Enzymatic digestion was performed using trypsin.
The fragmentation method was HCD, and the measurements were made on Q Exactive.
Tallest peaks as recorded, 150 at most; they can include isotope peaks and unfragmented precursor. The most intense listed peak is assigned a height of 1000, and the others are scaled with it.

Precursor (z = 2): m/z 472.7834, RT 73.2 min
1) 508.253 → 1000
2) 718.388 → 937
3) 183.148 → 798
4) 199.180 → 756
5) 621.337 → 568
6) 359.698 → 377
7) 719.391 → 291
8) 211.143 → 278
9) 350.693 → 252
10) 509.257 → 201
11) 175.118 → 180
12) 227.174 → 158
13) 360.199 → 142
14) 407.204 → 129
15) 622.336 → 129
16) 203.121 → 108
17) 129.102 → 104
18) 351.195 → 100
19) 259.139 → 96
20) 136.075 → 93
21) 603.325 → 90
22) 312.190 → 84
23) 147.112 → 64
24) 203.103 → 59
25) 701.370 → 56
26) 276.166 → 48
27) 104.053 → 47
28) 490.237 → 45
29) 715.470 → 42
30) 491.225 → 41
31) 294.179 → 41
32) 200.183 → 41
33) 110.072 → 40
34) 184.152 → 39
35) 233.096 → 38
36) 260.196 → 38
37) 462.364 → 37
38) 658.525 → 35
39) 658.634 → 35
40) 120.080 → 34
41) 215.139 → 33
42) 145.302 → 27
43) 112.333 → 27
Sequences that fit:
* LIPLTMTR (confidence 0.99)
PTMs: none; Elemental formula: C42H77N11O11S; Matched intensity: 90%; Bonds covered: 6 of 7; Observed mass: 943.552 Da; Order taken from the database: none
Fragment annotation:
immonium M: 104.05
y1: 175.12
internal IP-28: 183.15
internal IP-28 iso1: 184.15
a2: 199.18
a2 iso1: 200.18
internal IP: 211.14
internal LT: 215.14
b2: 227.17
internal TM: 233.10
y2-17: 259.14
y2: 276.17
internal PLT-18: 294.18
internal PLT: 312.19
y6-18^2+: 350.69
y6-18^2+ iso1: 351.20
y6^2+: 359.70
y6^2+ iso1: 360.20
y3: 407.20
y4-18: 490.24
y4-17: 491.23
y4: 508.25
y4 iso1: 509.26
y5-18: 603.33
y5: 621.34
y5 iso1: 622.34
y6: 718.39
y6 iso1: 719.39